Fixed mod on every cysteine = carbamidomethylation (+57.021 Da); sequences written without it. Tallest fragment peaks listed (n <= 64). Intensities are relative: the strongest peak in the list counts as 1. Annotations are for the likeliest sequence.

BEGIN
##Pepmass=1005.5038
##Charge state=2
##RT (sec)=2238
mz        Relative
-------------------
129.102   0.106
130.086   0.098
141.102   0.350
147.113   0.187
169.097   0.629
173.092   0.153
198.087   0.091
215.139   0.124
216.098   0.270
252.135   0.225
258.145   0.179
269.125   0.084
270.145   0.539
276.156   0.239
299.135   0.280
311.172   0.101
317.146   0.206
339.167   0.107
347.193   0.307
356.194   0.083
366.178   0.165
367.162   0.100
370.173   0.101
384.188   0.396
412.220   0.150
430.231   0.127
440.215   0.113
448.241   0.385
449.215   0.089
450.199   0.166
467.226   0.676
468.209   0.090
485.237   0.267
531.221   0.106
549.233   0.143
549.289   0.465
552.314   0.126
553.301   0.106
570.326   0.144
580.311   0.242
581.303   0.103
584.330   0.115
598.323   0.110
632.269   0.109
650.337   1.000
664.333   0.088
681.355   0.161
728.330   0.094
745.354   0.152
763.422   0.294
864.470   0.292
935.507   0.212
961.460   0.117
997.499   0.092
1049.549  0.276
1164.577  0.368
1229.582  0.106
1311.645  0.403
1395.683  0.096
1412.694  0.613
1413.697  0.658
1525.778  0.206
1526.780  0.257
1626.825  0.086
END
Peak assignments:
  147.113 y1 +K
  276.156 y2 +E
  347.193 y3 +A
  448.241 y4 +T
  549.289 y5 +T
  650.337 y6 +T
  763.422 y7 +I
  864.470 y8 +T
  935.507 y9 +A
  1049.549 y10 +N
  1164.577 y11 +D
  1311.645 y12 +F
  1412.694 y13 +T
  1525.778 y14 +L
  1626.825 y15 +T
  169.097 b2 +PA
  270.145 b3 +T
  384.188 b4 +N
  485.237 b5 +T
  598.323 b6 +L
  961.460 b9 +TFD
  129.102 y1-H2O
  130.086 y1-NH3
  258.145 y2-H2O
  430.231 y4-H2O
  252.135 b3-H2O
  366.178 b4-H2O
  367.162 b4-NH3
  467.226 b5-H2O
  468.209 b5-NH3
  580.311 b6-H2O
  681.355 b7-H2O
  1229.582 b12-H2O
  141.102 a2
  356.194 a4
  570.326 a6
  173.092 internal-AT
  198.087 internal-TN-H2O
  215.139 internal-TL
  216.098 internal-TN
  299.135 internal-TNT-H2O
  317.146 internal-TNT
  1413.697 y13 isotope
  1526.780 y14 isotope
First choice: PATNTLTFDNATITTTAEK, confident, 99%
PTMs: none
Elemental formula: C86H140N22O33
Calculated mass: 2008.9953 Da
Precursor mass error: -1.1 ppm
Termini: one end was not made by the enzyme

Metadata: The sample analysed here came from Prevotella intermedia ATCC 25611 = DSM 20706. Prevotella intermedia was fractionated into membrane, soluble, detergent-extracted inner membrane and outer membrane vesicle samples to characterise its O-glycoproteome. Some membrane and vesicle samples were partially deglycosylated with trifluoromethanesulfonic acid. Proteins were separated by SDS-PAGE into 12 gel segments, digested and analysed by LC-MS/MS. Sample conditions: strain: ATCC 25611. Digestion protease: trypsin. MS/MS acquired on Orbitrap Fusion Lumos.